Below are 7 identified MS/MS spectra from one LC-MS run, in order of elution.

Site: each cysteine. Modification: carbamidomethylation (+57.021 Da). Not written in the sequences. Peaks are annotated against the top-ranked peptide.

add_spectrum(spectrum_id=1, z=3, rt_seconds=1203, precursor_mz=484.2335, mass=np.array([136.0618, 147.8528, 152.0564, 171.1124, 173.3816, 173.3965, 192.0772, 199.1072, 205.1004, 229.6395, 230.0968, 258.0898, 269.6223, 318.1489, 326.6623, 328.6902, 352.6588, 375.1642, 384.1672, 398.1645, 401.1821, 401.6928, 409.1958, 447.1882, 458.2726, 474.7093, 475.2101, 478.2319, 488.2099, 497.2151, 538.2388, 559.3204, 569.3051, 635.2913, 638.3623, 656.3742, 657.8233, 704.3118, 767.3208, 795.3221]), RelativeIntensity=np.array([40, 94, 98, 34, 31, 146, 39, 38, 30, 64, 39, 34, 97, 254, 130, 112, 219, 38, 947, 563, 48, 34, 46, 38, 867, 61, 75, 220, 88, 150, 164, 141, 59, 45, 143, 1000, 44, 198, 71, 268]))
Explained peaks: y4+ 458.27 | y4++ 229.64 | y5+ +T 559.32 | y6+ +P 656.37 | y6++ 328.69 | b3+ +HRD 409.20 | b3++ 205.10 | b4+ +E 538.24 | b4++ 269.62 | b5+ +P 635.29 | b5++ 318.15 | b6+ +C 795.32 | b6++ 398.16 | b8++ +PT 497.22 | y6-H2O+ 638.36 | b8-H2O++ 488.21 | precursor-H2O+++ 478.23 | PT-CO internal 171.11 | PT internal 199.11 | PC-CO internal 230.10 | PC internal 258.09
Sequence: HRDEPCPTPSVR [almost certain]
Chemical formula: C59H95N21O20S; Theoretical neutral mass: 1449.6783 Da; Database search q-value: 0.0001

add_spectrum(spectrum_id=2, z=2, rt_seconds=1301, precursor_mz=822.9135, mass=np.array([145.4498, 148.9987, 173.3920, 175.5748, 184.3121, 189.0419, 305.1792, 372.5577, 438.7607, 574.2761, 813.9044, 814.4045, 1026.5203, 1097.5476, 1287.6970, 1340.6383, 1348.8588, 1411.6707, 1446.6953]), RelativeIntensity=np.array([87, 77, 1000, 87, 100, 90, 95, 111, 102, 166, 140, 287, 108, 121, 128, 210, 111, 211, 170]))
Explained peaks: y3+ +ASK 305.18 | y11++ 574.28 | y14+ +LAD 1446.70 | b9+ 1026.52 | b10+ +A 1097.55 | b13+ +GGE 1340.64 | b14+ +A 1411.67 | precursor-H2O++ 813.90 | precursor-NH3++ 814.40
Sequence: VVLADRNEEAGGEASK [highly likely]
Chemical formula: C67H113N21O27; Theoretical neutral mass: 1643.8115 Da; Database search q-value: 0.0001

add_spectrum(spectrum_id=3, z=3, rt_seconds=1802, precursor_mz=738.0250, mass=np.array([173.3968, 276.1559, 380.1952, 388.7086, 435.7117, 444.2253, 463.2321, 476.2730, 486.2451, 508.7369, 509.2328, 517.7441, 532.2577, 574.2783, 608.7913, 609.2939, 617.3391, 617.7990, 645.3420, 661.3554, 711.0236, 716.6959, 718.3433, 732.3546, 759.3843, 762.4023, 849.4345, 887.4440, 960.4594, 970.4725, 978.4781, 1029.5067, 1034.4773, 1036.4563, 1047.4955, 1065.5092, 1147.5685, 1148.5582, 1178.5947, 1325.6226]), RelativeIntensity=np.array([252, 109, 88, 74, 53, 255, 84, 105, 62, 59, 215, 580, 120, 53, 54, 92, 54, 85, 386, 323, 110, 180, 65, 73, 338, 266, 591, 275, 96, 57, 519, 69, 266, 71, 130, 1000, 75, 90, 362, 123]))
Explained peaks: y2+ +EK 276.16 | y4+ +TV 476.27 | y6+ +GQ 661.36 | y7+ +T 762.40 | y8+ +S 849.43 | y9+ +E 978.48 | y10+ +S 1065.51 | y11+ +L 1178.59 | y12+ +M(+15.99) 1325.62 | b4+ 532.26 | b5+ +L 645.34 | b6+ +N 759.38 | b6++ 380.20 | b7+ +Q 887.44 | b7++ 444.23 | b8+ +M(+15.99) 1034.48 | b8++ 517.74 | b9+ +L 1147.57 | b10++ +S 617.80 | y9-H2O+ 960.46 | y10-H2O+ 1047.50 | y13-H2O++ 718.34 | b7-NH3++ 435.71 | b8-H2O++ 508.74 | b8-NH3++ 509.23 | b10-H2O++ 608.79 | b10-NH3++ 609.29 | precursor-CH4SO+++ 716.70 | precursor-NH3+++ 732.35
Sequence: M(+15.99)RDLLNQM(+15.99)LSESTGQTVEK [almost certain]
Chemical formula: C89H154N26O35S2; Theoretical neutral mass: 2211.0511 Da; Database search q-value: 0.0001

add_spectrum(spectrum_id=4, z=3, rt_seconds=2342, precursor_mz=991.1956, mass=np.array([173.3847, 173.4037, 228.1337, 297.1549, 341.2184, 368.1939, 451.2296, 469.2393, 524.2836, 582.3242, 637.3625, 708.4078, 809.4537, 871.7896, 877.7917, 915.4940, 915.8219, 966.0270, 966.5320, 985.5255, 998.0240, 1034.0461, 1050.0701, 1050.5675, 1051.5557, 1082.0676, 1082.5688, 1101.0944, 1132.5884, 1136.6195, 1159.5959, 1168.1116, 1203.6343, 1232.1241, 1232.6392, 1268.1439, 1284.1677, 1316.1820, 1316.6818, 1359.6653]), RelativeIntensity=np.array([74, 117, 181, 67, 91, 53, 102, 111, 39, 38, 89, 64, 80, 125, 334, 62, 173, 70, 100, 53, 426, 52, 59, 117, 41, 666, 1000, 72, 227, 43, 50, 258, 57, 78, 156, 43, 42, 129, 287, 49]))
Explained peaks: y12+ 1359.67 | y19++ 998.02 | y21++ +PA 1082.07 | y22++ +T 1132.59 | y23++ +A 1168.11 | y24++ +A 1203.63 | y25++ +G 1232.12 | y27++ +PA 1316.18 | y27+++ 877.79 | b2+ +IN 228.13 | b3+ +L 341.22 | b7+ 637.36 | b8+ +A 708.41 | b9+ +T 809.45 | y19-CH4SO++ 966.03 | y21-CH4SO++ 1050.07 | y23-NH3++ 1159.60 | precursor-NH3+++ 985.53 | PAGA internal 297.15 | PAGAA internal 368.19 | PAGAAT internal 469.24 | y19-CH4SO++ M+1 966.53 | y21-CH4SO++ M+1 1050.57 | y21++ M+1 1082.57 | y27++ M+1 1316.68
Sequence: INLPAGAATPAPPVGTALGPHGIQTM(+15.99)EFVK [highly likely]
Chemical formula: C134H215N35O39S; Theoretical neutral mass: 2970.5637 Da; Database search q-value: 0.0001

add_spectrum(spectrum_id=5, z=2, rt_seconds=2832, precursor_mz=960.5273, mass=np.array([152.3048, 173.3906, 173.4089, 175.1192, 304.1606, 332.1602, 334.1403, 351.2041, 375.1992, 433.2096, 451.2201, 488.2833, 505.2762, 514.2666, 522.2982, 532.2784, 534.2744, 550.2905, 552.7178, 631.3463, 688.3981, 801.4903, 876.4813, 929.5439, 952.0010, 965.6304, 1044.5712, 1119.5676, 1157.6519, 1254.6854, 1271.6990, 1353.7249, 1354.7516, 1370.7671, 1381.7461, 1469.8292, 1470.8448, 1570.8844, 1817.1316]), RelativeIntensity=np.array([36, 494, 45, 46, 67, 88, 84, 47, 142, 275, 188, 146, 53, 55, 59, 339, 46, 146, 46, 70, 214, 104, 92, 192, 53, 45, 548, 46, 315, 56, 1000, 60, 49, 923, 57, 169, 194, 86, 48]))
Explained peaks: y1+ +R 175.12 | y2+ +E 304.16 | y3+ +A 375.20 | y4+ +L 488.28 | y6+ +SL 688.40 | y7+ +L 801.49 | y8+ +Q 929.54 | y9+ +D 1044.57 | y10+ +L 1157.65 | y11+ +N 1271.70 | y12+ +V 1370.77 | y13+ +V 1469.83 | y14+ +T 1570.88 | b4+ 451.22 | b5+ +V 550.29 | b8+ +VNL 876.48 | b10+ +DQ 1119.57 | b3-H2O+ 332.16 | b4-H2O+ 433.21 | b5-H2O+ 532.28 | b6-H2O+ 631.35 | y13+ M+1 1470.84
Sequence: VSYTVVNLDQLSLLAER [almost certain]
Chemical formula: C85H142N22O28; Theoretical neutral mass: 1919.0364 Da; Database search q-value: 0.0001

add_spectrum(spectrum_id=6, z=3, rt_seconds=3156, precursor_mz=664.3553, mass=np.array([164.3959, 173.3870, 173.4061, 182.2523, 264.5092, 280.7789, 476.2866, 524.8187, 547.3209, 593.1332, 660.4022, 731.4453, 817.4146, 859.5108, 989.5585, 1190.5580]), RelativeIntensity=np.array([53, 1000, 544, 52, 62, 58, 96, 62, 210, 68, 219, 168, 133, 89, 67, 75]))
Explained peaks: y4+ 476.29 | y5+ +A 547.32 | y6+ +I 660.40 | y7+ +A 731.45 | y8+ +Q 859.51 | b8+ 817.41
Sequence: AALSDM(+15.99)IVSVEQAIATISR [highly likely]
Chemical formula: C84H147N23O30S; Theoretical neutral mass: 1990.0405 Da; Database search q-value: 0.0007

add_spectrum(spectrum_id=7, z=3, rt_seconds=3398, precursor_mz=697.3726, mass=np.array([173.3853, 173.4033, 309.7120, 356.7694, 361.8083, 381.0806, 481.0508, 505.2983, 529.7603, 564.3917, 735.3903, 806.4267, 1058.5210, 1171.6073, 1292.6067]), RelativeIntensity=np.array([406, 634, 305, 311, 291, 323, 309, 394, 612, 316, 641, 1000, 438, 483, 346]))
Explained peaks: y5+ 505.30 | y7+ +TE 735.39 | y8+ +A 806.43 | b11+ 1058.52 | b12+ +I 1171.61
Sequence: TPGDDFALAIGILATESGITK [highly likely]
Chemical formula: C93H152N22O32; Theoretical neutral mass: 2089.0943 Da; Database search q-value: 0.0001

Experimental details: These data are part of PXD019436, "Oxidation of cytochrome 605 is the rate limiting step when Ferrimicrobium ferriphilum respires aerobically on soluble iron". Organism(s): Ferrimicrobium acidiphilum DSM 19497. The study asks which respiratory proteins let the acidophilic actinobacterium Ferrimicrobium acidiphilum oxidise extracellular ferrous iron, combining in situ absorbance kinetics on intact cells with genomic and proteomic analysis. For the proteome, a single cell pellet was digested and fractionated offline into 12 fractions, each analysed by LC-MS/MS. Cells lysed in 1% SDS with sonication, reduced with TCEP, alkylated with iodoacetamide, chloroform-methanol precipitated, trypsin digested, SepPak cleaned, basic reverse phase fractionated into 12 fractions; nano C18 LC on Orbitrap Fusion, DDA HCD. Conditions of this sample: run type: fraction series; strain: DSM 19497; material: cells; fraction: basic reverse phase fraction 02. Digest: trypsin. Spectra were acquired by HCD fragmentation; the instrument was Orbitrap Fusion.